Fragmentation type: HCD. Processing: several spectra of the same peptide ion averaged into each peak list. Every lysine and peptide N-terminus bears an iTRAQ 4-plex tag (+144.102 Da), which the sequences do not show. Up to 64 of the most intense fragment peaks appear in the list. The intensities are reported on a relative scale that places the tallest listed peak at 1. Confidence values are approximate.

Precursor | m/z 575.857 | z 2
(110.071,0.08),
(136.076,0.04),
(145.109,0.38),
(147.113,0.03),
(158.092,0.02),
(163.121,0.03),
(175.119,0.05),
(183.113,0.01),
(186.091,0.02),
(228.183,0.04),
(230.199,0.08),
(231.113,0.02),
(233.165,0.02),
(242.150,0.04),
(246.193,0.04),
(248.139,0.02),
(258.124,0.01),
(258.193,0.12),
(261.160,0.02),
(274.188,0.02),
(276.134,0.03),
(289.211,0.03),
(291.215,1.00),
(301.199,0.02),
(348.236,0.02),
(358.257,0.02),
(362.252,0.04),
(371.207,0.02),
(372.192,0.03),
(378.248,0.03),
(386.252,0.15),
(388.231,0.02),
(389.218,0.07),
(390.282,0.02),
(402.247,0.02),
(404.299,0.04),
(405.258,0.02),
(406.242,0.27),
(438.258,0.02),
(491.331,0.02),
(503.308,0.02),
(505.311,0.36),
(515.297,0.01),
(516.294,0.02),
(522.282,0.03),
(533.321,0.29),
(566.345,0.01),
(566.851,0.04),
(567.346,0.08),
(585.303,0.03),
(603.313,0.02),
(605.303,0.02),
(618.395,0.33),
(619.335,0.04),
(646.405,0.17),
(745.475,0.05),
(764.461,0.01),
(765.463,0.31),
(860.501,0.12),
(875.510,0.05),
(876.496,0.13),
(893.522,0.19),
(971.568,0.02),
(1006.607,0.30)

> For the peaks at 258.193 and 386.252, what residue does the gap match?
The distance between the peaks is 128.059, which fits the residue mass of glutamine (Q), 128.059.

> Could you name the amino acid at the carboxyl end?
The residue is lysine (K).

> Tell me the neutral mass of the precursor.
Taking the proton mass 1.00728 off the m/z and then multiplying by 2 gives 1149.699 Da.

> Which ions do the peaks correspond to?
145.109 [tag ion] | 230.199 [a1] | 233.165 [int. FL-CO] | 248.139 [int. QF-CO] | 258.193 [b1] | 261.160 [int. FL] | 274.188 [y1-NH3] | 276.134 [int. QF] | 291.215 [y1] | 358.257 [a2] | 386.252 [b2] | 388.231 [y2-H2O] | 389.218 [y2-NH3] | 406.242 [y2] | 438.258 [y6-H2O^2] | 505.311 [y3] | 516.294 [b3-NH3] | 533.321 [b3] | 566.851 [prec-H2O^2] | 567.346 [prec-NH3^2] | 618.395 [y4] | 646.405 [b4] | 745.475 [b5] | 765.463 [y5] | 860.501 [b6] | 875.510 [y6-H2O] | 876.496 [y6-NH3] | 893.522 [y6]

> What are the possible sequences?
LQFLVDK (almost certain, 99%)

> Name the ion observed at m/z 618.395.
At m/z 618.395 the ion is y4, which denotes the last 4 residues (LVDK), charge 1+.